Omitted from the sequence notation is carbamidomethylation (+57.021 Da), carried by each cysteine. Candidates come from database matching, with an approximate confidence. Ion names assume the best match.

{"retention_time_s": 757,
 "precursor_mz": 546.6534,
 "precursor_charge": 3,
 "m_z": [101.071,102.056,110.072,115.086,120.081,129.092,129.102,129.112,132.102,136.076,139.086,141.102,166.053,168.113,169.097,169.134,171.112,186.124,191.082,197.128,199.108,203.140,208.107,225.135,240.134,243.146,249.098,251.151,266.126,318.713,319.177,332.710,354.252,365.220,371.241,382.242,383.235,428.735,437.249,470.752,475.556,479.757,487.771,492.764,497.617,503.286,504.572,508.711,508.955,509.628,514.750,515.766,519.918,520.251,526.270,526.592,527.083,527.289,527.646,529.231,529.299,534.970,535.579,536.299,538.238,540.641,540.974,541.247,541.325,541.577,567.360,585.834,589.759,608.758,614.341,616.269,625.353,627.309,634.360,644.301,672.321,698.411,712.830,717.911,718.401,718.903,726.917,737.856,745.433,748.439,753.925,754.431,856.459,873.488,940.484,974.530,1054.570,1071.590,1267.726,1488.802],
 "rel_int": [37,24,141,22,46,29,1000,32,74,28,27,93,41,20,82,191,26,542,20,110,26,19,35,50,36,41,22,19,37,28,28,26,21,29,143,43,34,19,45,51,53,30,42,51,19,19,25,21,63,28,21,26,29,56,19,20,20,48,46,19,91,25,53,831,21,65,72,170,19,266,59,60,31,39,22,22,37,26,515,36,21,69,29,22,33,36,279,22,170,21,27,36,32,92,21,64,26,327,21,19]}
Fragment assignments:
132.102,y1 +L
203.140,y2 +A
745.433,y8
873.488,y9 +Q
437.249,y9++
974.530,y10 +T
487.771,y10++
1071.590,y11 +P
536.299,y11++
585.834,y12++ +V
1267.726,y13 +P
634.360,y13++
698.411,y14++ +K
726.917,y15++ +G
527.646,y16+++ +K
186.124,b2 +GK
243.146,b3 +G
371.241,b4 +K
567.360,b6 +PV
332.710,b7++ +P
383.235,b8++ +T
718.401,b15++
753.925,b16++ +A
856.459,y9-NH3
428.735,y9-NH3++
1054.570,y11-NH3
527.289,y11-H2O++
625.353,y13-H2O++
717.911,y15-H2O++
168.113,b2-H2O
169.097,b2-NH3
225.135,b3-H2O
748.439,b8-NH3
540.974,precursor-NH3+++
169.134,internal-PV-CO
171.112,internal-PT-CO
197.128,internal-PV
199.108,internal-PT
382.242,internal-GKPV
101.071,Q immonium
129.112,R immonium
718.903,b15++ M+1
754.431,b16++ M+1
Best hit: GKGKPVPTQGSRKGGAL
Confidence: very high, 99%
Could also be: nothing close
PTMs: none; Molecular formula: C70H124N24O21; Calculated mass: 1636.9373 Da; Mass error: +0.7 ppm; Matched intensity: 58%; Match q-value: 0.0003; Protein match: 2',3'-cyclic-nucleotide 3'-phosphodiesterase (CNP, P09543); Species: Homo sapiens; Measured neutral mass: 1636.938 Da; Residues the ladder does not order: G10-G15

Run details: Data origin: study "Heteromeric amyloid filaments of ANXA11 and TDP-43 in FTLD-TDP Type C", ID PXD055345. Organism(s): Homo sapiens. Sample details: material: prefrontal cortex, sarkosyl-insoluble filament extract; clinical group: FTLD-TDP type C; extract: sarkosyl-insoluble, chymotrypsin digest; fraction: 1. Protease used: chymotrypsin. Acquisition details: instrument Q Exactive Plus, fragmentation HCD.